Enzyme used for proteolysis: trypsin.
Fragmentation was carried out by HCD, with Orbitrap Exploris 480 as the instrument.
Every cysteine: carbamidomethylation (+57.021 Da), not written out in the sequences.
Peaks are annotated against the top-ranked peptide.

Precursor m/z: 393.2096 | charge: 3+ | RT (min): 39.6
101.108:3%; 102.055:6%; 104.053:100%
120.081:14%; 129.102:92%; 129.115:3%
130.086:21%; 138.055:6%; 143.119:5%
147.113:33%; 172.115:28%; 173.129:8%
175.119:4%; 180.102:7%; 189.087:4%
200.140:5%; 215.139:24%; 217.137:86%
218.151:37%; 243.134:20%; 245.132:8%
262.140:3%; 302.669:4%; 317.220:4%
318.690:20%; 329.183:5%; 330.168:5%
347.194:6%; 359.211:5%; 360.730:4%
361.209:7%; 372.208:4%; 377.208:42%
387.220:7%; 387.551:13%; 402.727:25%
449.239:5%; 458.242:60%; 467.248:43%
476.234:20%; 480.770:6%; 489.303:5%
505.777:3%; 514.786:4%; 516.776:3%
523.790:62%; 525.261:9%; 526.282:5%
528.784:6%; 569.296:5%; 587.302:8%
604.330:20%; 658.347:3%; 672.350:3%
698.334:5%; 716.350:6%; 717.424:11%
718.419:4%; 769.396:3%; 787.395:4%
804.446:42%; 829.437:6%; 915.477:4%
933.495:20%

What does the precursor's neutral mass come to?
Take the m/z, subtract 1.00728, multiply what remains by 3, and you get 1176.607 Da.

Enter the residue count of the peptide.
It has 10 residues.

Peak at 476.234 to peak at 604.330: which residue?
Here the gap is 128.096, a match for lysine (K) with its residue mass of 128.095.

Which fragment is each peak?
147.113 -> y1; 218.151 -> y2; 347.194 -> y3; 476.234 -> y4; 604.330 -> y5; 302.669 -> y5++; 359.211 -> y6++; 804.446 -> y7; 402.727 -> y7++; 933.495 -> y8; 467.248 -> y8++; 523.790 -> y9++; 245.132 -> b2; 129.102 -> y1-H2O; 130.086 -> y1-NH3; 200.140 -> y2-H2O; 329.183 -> y3-H2O; 330.168 -> y3-NH3; 587.302 -> y5-NH3; 915.477 -> y8-H2O; 458.242 -> y8-H2O++; 514.786 -> y9-H2O++; 217.137 -> a2; 215.139 -> IE-CO internal; 243.134 -> IE internal; 101.108 -> imm. K; 102.055 -> imm. E; 104.053 -> imm. M

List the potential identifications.
1. MIESLKEEAK (99%)